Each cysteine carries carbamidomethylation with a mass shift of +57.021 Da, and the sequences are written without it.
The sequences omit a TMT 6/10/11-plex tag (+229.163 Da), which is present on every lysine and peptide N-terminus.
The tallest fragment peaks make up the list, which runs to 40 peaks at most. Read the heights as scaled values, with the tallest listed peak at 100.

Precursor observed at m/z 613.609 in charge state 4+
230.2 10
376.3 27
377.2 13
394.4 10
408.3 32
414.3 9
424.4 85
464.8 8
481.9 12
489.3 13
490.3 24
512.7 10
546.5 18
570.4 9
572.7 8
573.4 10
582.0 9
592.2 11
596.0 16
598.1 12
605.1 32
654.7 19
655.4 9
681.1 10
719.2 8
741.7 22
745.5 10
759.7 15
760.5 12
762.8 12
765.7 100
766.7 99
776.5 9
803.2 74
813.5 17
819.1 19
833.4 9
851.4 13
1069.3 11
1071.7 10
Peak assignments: 376.3 = y1+ +K, 490.3 = y3+ +GG, 424.4 = y4++ +K, 481.9 = y5++ +D, 654.7 = y8++ +SEE, 719.2 = y9++ +E, 762.8 = y10++ +S, 819.1 = y11++ +L, 408.3 = b3++ +KVE, 464.8 = b4++ +L, 681.1 = b8++, 745.5 = b9++ +E, 803.2 = b10++ +D, 546.5 = y6++ or y11+++
Candidate peptides: {"KVELSESEEDKGGK": "99%"}
Modified residues: only the fixed ones | Calculated mass: 2450.4040 Da | Intensity explained: 42% | Backbone bonds with an ion: 9 of 13 | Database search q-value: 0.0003 | Protein match: Serine/arginine repetitive matrix protein 1 (SRRM1, Q8IYB3) | Residues: 459-472 | Neutral mass: 2450.407 Da | Residues the ladder does not order: K1-E3, S7-E8

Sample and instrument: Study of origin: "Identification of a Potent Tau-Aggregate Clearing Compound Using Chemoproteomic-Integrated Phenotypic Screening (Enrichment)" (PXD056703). Origin (species): Homo sapiens. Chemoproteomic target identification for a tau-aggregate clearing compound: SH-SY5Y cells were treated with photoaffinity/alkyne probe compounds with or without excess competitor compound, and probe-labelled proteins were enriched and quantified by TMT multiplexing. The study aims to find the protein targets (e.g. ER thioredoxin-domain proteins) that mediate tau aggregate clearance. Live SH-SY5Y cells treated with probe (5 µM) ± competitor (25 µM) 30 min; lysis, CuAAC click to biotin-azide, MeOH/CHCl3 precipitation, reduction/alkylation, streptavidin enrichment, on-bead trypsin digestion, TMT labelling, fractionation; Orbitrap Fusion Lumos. Sample details: strain: SH-SY5Y; material: cell lysate; extract: streptavidin enrichment of probe-labelled proteins. Proteolysis was carried out with trypsin. Instrument used: Orbitrap Fusion Lumos. Fragmentation used: CID. Expect fragment mass errors of up to 0.5 m/z.